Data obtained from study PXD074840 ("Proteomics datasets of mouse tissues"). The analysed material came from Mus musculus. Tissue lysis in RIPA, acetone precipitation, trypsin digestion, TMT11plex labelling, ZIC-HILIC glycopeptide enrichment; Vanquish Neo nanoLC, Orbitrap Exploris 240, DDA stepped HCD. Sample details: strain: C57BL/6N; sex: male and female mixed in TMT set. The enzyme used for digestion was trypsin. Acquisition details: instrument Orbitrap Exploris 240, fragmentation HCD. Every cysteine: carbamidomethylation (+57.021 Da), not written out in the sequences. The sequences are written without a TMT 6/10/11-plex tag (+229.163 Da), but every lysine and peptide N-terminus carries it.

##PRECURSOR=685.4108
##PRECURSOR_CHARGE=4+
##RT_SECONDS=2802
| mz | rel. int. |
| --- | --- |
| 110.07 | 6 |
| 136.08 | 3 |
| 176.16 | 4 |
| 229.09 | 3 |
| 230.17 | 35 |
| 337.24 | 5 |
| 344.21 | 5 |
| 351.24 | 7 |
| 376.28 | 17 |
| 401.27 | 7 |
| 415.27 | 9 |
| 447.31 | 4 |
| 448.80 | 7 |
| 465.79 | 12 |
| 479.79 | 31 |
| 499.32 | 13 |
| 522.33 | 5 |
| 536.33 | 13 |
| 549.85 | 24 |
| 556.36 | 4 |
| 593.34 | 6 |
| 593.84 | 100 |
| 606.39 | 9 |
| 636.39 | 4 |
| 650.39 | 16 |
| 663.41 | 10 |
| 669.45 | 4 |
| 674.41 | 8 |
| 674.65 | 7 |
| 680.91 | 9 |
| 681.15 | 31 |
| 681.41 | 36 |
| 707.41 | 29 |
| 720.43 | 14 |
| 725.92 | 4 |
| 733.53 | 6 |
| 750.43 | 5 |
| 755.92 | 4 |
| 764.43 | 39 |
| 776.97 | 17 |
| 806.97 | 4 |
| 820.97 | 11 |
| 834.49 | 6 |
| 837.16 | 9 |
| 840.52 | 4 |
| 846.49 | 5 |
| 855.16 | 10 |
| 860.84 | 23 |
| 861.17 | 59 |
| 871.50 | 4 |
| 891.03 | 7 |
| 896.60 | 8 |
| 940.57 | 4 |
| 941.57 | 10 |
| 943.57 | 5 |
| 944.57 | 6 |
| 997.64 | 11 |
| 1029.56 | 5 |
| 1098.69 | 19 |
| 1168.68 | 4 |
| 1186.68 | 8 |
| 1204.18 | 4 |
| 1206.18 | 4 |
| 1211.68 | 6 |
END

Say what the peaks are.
{"136.08": "Y immonium", "229.09": "internal NN", "230.17": "intact tag", "344.21": "b1", "351.24": "b2 2+", "376.28": "y1", "415.27": "b3 2+", "448.80": "y3 2+", "479.79": "b4 2+", "499.32": "y4 2+", "536.33": "b5 2+", "549.85": "y5 2+", "593.84": "b6 2+", "606.39": "y6 2+", "650.39": "b7 2+", "663.41": "y7 2+", "680.91": "parent-H2O 4+", "681.15": "parent-NH3 4+", "681.41": "parent-NH3 4+ isotope", "707.41": "b8 2+", "720.43": "y8 2+", "733.53": "y2", "755.92": "b9-NH3 2+", "764.43": "b9 2+", "776.97": "y9 2+", "820.97": "b10 2+", "834.49": "y10 2+", "871.50": "b11 2+", "891.03": "y11 2+", "896.60": "y3", "940.57": "b4-H2O", "997.64": "y4", "1098.69": "y5", "1168.68": "b6-H2O", "1186.68": "b6"}

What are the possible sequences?
NKQELDINNITTYKK (prob. 99%)

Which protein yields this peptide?
Calbindin (Calb1, P12658), residues 222 to 236.